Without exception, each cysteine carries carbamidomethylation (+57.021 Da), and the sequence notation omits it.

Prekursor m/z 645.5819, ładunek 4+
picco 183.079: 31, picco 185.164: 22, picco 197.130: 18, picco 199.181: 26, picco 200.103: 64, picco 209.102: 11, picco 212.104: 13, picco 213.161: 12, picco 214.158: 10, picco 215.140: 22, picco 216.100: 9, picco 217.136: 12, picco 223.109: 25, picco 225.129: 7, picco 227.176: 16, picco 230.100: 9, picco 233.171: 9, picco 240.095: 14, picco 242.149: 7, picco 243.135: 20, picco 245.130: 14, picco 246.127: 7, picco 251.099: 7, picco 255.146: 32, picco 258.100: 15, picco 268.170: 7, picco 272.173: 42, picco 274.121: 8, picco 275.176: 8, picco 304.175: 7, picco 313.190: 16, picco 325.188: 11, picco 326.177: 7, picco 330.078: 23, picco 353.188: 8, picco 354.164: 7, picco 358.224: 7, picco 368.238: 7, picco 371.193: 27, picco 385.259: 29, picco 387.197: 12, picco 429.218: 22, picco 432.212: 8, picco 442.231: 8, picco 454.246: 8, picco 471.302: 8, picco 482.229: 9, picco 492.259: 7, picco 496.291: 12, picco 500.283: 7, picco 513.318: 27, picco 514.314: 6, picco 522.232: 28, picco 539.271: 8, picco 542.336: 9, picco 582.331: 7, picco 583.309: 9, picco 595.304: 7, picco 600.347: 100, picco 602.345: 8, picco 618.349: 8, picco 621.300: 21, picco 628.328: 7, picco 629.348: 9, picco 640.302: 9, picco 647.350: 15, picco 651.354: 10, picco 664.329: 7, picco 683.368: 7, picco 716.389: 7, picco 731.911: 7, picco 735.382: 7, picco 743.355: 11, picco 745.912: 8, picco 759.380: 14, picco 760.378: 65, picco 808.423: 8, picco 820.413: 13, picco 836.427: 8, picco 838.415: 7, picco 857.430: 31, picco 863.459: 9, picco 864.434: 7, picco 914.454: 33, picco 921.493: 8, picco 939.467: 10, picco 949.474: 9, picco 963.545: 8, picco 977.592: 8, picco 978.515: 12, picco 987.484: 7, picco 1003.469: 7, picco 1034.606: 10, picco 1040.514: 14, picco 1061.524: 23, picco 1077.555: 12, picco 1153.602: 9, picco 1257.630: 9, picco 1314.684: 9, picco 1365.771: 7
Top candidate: AQLEQLTTKDHGPVFGPCSQLPR
Confidence in the match: high
Runners-up: none
Share of listed intensity explained: 48% | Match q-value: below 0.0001 | Protein: Retinaldehyde-binding protein 1 (Rlbp1, Q9Z275) | Protein positions: 20-42 | Taxon: Mus musculus | Stretches of unproven order: A1-Q2, Q5-L6, T7-H11, P13-V14, P22-R23
Peaks accounted for: 272.173 y2+ +PR, 385.259 y3+ +L, 513.318 y4+ +Q, 600.347 y5+ +S, 760.378 y6+ +C, 857.430 y7+ +P, 429.218 y7++, 914.454 y8+ +G, 1061.524 y9+ +F, 1257.630 y11+ +PV, 1314.684 y12+ +G, 200.103 b2+ +AQ, 313.190 b3+ +L, 442.231 b4+ +E, 683.368 b6+ +QL, 255.146 y2-NH3+, 496.291 y4-NH3+, 582.331 y5-H2O+, 743.355 y6-NH3+, 183.079 b2-NH3+, 197.130 int PV, 214.158 int QL-CO, 215.140 int LT, 216.100 int SQ, 242.149 int QL, 243.135 int LE, 371.193 int QLE

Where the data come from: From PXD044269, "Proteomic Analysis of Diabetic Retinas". The sample analysed here came from Mus musculus. Experimental condition: strain: C57BL/6J; material: retina; extract: global proteome (no glycan enrichment). The enzyme used for digestion was trypsin. Note that the data were acquired on LTQ Orbitrap Velos with HCD fragmentation.